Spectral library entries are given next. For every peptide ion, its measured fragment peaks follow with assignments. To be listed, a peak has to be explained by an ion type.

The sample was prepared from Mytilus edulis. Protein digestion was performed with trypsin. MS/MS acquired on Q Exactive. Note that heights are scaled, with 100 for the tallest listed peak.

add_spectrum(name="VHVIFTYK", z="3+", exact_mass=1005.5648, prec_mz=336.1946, MZ=[72.081, 74.060, 84.081, 86.096, 101.107, 110.071, 120.080, 129.102, 130.086, 136.075, 147.112, 209.139, 221.128, 231.112, 237.136, 249.122, 292.165, 293.150, 310.175, 318.190, 350.217, 393.212, 411.222, 421.290, 449.285, 497.287, 540.279, 558.289], i=[19, 8, 20, 20, 1, 14, 100, 17, 18, 13, 29, 10, 2, 2, 57, 2, 2, 1, 17, 2, 4, 2, 13, 2, 8, 1, 6, 3], annotation=["Imm-V", "y1^2", "Imm-K-17", "Imm-L/I", "Imm-K", "Imm-H", "Imm-F", "y1-18", "y1-17", "Imm-Y", "y1", "a2", "internal FT-28", "internal FT-18", "b2", "internal FT", "y2-18", "y2-17", "y2", "b3-18", "internal HVI", "y3-18", "y3", "a4", "b4", "internal HVIF", "y4-18", "y4"])
ID confidence: very strong

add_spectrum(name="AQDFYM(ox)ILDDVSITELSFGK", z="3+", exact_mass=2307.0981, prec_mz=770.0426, MZ=[183.076, 186.123, 187.107, 200.103, 204.133, 315.128, 344.144, 351.202, 426.168, 431.212, 438.233, 551.319, 597.262, 625.257, 680.359, 772.301, 781.407, 894.487, 981.521, 1228.527], i=[7, 6, 12, 13, 33, 27, 27, 37, 10, 10, 74, 37, 9, 13, 46, 32, 100, 43, 95, 15], annotation=["b2-17", "y2-18", "y2-17", "b2", "y2", "b3", "internal LDD", "y3", "internal DFY", "internal SITE", "y4", "y5", "a5", "b5", "y6", "b6", "y7", "y8", "y9", "b10"])
ID confidence: very strong